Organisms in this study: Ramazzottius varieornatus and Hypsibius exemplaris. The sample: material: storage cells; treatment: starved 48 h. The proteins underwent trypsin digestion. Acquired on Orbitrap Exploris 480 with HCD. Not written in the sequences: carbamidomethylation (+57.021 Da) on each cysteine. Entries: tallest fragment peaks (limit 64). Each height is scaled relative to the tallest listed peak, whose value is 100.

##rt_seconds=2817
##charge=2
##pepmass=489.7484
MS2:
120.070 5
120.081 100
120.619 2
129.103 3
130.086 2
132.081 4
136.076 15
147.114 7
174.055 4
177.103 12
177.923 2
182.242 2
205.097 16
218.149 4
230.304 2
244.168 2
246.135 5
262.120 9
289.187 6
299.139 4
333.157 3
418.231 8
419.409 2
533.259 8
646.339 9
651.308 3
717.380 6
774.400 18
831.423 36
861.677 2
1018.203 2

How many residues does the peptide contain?
10 residues long.

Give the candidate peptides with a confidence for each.
FGGALDEAAK, probability 99%

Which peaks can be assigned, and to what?
- 120.081: imm(F)
- 129.103: y1-H2O
- 130.086: y1-NH3
- 147.114: y1
- 177.103: a2
- 205.097: b2
- 218.149: y2
- 262.120: b3
- 289.187: y3
- 333.157: b4
- 418.231: y4
- 533.259: y5
- 646.339: y6
- 717.380: y7
- 774.400: y8
- 831.423: y9

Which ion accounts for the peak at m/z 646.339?
The ion y6 gives the peak at m/z 646.339; it corresponds to the last 6 residues (LDEAAK), charge 1+.

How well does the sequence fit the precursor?
+0.4 ppm, based on a calculated m/z of 489.7482.